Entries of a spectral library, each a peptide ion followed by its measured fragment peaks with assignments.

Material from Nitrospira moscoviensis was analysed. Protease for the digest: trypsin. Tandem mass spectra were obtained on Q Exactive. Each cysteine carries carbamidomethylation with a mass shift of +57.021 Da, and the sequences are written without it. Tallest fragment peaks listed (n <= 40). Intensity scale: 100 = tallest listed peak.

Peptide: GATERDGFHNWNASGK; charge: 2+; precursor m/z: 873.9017
<peaks>
129.102; 45% [y1-H2O]
147.113; 39% [y1]
186.124; 18% [y2-H2O]
204.134; 29% [y2]
209.030; 16%
244.167; 21%
252.111; 17% [internal HN]
291.167; 67% [y3]
301.129; 21% [internal NW]
318.223; 19%
357.252; 17%
362.205; 61% [y4]
388.256; 26%
389.261; 30%
476.248; 55% [y5]
486.220; 27% [b9++]
486.281; 17%
512.292; 16%
518.227; 22%
533.270; 18%
543.245; 53% [b10++]
557.314; 16%
567.318; 22%
593.318; 22%
610.339; 20%
611.334; 20%
628.356; 33%
630.287; 40% [b6]
662.333; 32% [y6]
776.375; 27% [y7]
806.382; 30% [a8]
810.477; 100%
834.384; 41% [b8]
864.908; 18% [p-H2O++]
913.433; 23% [y8]
943.443; 25% [a9]
971.436; 67% [b9]
1085.480; 36% [b10]
1243.565; 32%
1244.570; 33%
</peaks>
Match probability: 0.99

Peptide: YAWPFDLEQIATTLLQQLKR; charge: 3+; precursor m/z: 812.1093
<peaks>
170.061; 28%
171.113; 14%
173.129; 14%
175.119; 55% [y1]
183.150; 12%
187.087; 21%
187.144; 14% [internal TL-CO]
197.129; 17% [internal TL-H2O]
201.124; 25% [internal DL-CO]
207.113; 49% [a2]
215.139; 11% [internal TL]
217.135; 33% [internal PF-CO]
221.082; 15%
229.119; 17% [internal DL]
235.108; 39% [b2]
243.135; 12% [internal LE]
245.130; 20% [internal PF]
269.107; 12%
303.215; 14% [y2]
360.156; 75% [internal PFD]
371.195; 19% [internal LEQ]
421.190; 13% [b3]
445.248; 13%
473.241; 21% [internal PFDL]
486.224; 11% [internal DLEQ]
544.359; 15% [y4]
602.286; 26% [internal PFDLE]
619.314; 14%
672.417; 34% [y5]
730.338; 30% [internal PFDLEQ]
785.500; 53% [y6]
843.428; 19%
898.583; 24% [y7]
999.631; 33% [y8]
1008.069; 13%
1100.684; 67% [y9]
1171.721; 100% [y10]
1284.797; 31% [y11]
1412.864; 27% [y12]
1541.909; 17% [y13]
</peaks>
Match probability: 0.99

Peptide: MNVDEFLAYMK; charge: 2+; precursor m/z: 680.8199
<peaks>
101.072; 7%
102.055; 6% [immonium E]
104.053; 100% [immonium M]
110.072; 17%
120.081; 37% [immonium F]
129.103; 36% [y1-H2O]
130.087; 13% [y1-NH3]
136.076; 38% [immonium Y]
141.102; 6%
147.113; 30% [y1]
169.098; 6%
175.119; 16%
183.150; 13%
186.124; 23% [internal NV-CO]
201.070; 36%
211.144; 10%
214.119; 6% [internal NV]
218.097; 7% [a2]
229.064; 22% [b2-NH3]
245.077; 13% [internal DE]
246.091; 73% [b2]
261.159; 6% [internal FL]
267.118; 7%
278.154; 23% [y2]
300.136; 15%
332.197; 6% [internal FLA]
345.160; 7% [b3]
372.192; 7%
392.146; 20% [internal DEF]
441.216; 23% [y3]
505.229; 8% [internal DEFL]
512.256; 21% [y4]
576.265; 11%
625.340; 9% [y5]
713.379; 6%
772.410; 7% [y6]
841.435; 11%
901.452; 7% [y7]
956.460; 7%
1016.480; 14% [y8]
</peaks>
Match probability: 0.99

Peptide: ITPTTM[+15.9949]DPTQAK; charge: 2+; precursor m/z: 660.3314
<peaks>
96.947; 31%
101.072; 19% [immonium Q]
110.072; 33%
111.118; 28%
120.081; 40%
123.081; 29%
129.103; 68% [y1-H2O]
136.076; 36%
142.124; 22%
147.114; 43% [y1]
153.574; 16%
171.113; 51%
175.120; 53%
187.145; 53% [a2]
199.109; 35%
209.033; 23%
215.140; 48% [b2]
218.151; 20% [y2]
230.025; 39%
240.009; 32%
244.169; 18%
254.025; 30%
258.019; 43%
259.049; 27%
270.056; 38%
272.172; 30%
292.041; 21%
295.064; 59%
301.008; 21%
310.051; 41%
356.055; 21%
470.324; 19%
544.310; 100% [y5]
553.265; 17% [y10++]
836.144; 20%
843.428; 19% [y8-CH4SO]
907.412; 27% [y8]
1008.457; 24% [y9]
1041.517; 26% [y10-CH4SO]
1105.516; 22% [y10]
</peaks>
Match probability: 0.99